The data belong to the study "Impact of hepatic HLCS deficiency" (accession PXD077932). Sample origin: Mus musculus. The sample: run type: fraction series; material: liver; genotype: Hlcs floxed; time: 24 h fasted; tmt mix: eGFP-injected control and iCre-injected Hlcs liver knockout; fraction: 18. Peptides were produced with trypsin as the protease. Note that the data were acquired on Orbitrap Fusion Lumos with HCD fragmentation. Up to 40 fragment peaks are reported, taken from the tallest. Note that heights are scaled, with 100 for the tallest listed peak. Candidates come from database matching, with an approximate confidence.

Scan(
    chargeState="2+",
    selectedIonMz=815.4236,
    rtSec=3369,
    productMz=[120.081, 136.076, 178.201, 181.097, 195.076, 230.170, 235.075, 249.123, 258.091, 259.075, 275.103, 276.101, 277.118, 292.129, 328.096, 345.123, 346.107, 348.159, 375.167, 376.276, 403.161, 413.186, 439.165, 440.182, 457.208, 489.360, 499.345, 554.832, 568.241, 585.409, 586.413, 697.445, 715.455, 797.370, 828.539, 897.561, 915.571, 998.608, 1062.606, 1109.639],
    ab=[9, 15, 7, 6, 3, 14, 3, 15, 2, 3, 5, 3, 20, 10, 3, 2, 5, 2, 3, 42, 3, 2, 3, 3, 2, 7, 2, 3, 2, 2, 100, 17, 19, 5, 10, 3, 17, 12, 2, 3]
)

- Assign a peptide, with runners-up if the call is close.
  FEYQM(ox)SLEPIK(tmt)
How sure: confident, 99%

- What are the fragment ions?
  376.276 [y1], 489.360 [y2], 586.413 [y3], 715.455 [y4], 828.539 [y5], 915.571 [y6], 1062.606 [y7], 277.118 [b2], 440.182 [b3], 568.241 [b4], 697.445 [y4-H2O], 897.561 [y6-H2O], 998.608 [y7-CH4SO], 249.123 [a2], 235.075 [M(ox)S internal], 276.101 [QM(ox) internal], 292.129 [YQ internal], 348.159 [M(ox)SL internal], 439.165 [YQM(ox) internal], 120.081 [immonium F], 136.076 [immonium Y], 230.170 [cleaved tag]